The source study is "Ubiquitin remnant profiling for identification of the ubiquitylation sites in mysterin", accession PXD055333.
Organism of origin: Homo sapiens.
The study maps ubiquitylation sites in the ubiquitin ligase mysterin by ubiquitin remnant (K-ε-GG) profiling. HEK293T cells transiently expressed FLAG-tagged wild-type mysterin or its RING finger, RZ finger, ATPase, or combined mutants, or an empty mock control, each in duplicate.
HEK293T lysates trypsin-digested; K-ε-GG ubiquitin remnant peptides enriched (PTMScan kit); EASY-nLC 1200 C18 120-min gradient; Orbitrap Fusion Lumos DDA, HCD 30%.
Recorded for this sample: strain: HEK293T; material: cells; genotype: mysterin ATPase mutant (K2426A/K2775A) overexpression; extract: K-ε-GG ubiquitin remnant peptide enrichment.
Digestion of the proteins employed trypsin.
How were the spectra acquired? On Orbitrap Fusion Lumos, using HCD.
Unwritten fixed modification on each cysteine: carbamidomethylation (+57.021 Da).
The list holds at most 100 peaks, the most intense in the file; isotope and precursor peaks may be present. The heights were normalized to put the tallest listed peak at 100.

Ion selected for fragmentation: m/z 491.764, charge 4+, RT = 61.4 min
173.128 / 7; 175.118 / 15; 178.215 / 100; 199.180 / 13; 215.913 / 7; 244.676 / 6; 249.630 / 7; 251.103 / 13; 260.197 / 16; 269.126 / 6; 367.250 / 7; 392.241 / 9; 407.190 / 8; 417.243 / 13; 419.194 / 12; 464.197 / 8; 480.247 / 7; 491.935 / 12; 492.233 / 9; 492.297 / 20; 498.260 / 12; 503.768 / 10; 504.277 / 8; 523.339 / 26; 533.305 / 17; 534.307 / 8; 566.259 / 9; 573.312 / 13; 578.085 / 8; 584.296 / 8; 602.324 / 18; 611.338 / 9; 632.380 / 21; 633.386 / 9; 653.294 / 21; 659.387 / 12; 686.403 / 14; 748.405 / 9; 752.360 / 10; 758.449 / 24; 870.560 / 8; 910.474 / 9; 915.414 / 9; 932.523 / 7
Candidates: {"RPIVGLGGGK(+114.04)YVSFEDR": 0.99}
Modified residues: a diglycine remnant of ubiquitin on K10
Theoretical neutral mass: 1963.0276 Da
Intensity explained: 18%
Protein: Four and a half LIM domains protein 3 (FHL3, Q13643)
Position in protein: 226-242
Assigned peaks: 523.339: b5 | 653.294: y5 | 175.118: y1 | 419.194: y3 | 752.360: y6 | 566.259: y4 | 915.414: y7 | 367.250: b3